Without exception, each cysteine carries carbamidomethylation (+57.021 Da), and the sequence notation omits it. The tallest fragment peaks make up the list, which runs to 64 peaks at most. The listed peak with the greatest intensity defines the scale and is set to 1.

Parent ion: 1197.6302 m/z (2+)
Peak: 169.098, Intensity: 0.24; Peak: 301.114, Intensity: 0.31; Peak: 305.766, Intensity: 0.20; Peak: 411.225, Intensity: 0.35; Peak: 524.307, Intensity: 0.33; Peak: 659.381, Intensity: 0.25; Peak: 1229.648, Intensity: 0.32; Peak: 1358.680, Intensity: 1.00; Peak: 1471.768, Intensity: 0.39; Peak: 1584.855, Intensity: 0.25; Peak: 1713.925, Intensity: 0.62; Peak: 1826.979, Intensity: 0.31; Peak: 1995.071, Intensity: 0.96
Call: EGGGVPAIELIENEDIVAALASAR
Estimated confidence: moderate, 65%
Alternatives: EGGGVPAIELIENEDIVASLAAAR (very low, 25%)
Observed mass: 2393.246 Da
Fragment ions for the first candidate: 659.381 is y7; 1229.648 is y12; 1358.680 is y13; 1471.768 is y14; 1584.855 is y15; 1826.979 is y17; 1995.071 is y19; 301.114 is b4; 169.098 is PA internal; 411.225 is PAIE internal; 524.307 is PAIEL internal

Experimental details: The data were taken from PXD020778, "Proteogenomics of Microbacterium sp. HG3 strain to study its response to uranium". Species of origin: Microbacterium sp. Conditions of this sample: strain: HG3. For digestion, trypsin was used. For these measurements the instrument was Q Exactive HF.